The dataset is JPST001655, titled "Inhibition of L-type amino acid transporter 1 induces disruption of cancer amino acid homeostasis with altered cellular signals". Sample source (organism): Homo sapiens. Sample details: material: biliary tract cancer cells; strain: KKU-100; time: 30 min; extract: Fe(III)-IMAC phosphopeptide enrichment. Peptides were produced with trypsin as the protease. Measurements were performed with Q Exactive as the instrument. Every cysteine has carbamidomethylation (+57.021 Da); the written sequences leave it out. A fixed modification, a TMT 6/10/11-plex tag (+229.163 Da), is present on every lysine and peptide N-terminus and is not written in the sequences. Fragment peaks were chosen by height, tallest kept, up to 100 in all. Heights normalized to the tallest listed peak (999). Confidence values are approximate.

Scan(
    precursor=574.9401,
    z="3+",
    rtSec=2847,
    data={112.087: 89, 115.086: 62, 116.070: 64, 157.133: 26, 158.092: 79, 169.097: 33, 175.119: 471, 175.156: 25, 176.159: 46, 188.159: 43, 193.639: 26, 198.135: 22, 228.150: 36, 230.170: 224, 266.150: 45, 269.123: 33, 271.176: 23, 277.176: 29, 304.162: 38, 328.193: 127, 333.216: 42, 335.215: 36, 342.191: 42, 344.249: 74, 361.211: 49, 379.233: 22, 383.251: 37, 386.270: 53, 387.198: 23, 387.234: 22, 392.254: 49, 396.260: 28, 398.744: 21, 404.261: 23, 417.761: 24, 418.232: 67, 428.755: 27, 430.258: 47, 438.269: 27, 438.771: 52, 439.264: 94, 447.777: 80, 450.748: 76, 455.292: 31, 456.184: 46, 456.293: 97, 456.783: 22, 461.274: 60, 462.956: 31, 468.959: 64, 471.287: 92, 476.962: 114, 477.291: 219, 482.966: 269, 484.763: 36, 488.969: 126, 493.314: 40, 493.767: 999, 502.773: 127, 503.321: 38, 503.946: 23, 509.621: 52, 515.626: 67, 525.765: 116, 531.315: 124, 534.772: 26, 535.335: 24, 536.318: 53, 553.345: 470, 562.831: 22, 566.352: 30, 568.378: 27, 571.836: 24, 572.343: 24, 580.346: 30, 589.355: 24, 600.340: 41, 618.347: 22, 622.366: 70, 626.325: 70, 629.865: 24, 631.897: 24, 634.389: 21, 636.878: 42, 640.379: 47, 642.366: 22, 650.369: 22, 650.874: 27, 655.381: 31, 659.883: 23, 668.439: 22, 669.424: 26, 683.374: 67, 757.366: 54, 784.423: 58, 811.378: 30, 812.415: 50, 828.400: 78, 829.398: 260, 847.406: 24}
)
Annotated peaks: no ion series assigned
Best hit: no reliable match
Measured neutral mass: 1721.798 Da